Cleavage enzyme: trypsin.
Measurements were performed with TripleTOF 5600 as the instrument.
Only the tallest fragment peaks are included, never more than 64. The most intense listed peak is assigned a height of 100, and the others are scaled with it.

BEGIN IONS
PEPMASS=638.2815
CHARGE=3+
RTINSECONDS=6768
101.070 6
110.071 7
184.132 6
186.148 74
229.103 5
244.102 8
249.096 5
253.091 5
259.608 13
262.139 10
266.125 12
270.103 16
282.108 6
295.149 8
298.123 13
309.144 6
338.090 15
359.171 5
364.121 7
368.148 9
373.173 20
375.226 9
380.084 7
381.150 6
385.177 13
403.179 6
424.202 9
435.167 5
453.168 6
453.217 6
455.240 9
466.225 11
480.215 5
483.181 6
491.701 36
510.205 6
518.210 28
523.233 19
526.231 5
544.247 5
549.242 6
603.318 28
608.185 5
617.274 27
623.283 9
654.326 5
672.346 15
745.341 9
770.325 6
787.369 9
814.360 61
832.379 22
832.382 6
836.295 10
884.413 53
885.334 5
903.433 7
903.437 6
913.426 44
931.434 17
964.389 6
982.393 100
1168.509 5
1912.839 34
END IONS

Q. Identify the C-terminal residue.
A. Lysine, written K.

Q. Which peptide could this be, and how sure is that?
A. HQHDVQSVPDS[Phospho]PMLDK (prob. 99%)

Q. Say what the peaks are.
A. 101.070: imm Q, 110.071: imm H, 229.103: internal-PM, 249.096: b2-17, 253.091: internal-HD, 259.608: b4^2, 262.139: y2, 266.125: b2, 309.144: b5^2, 373.173: b6^2, 375.226: y3, 380.084: internal-PDS[Phospho], 381.150: internal-QHD, 385.177: b3-18, 403.179: b3, 466.225: b8^2, 483.181: y8-17^2, 491.701: y8^2, 518.210: b4, 603.318: y5, 617.274: b5, 672.346: y6-98, 745.341: b6, 770.325: y6, 787.369: y7-98, 814.360: b7-18, 832.379: b7, 884.413: y8-98, 885.334: y7, 913.426: b8-18, 931.434: b8, 964.389: y8-18, 982.393: y8, 1168.509: y10, 1912.839: precursor

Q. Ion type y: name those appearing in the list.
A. y2, y3, y5, y6, y7, y8 and y10.

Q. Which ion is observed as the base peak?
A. m/z 982.393, ion y8, the last 8 residues (PDSPMLDK), charge 1+.

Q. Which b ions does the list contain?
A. b2, b3, b4, b5, b6, b7 and b8.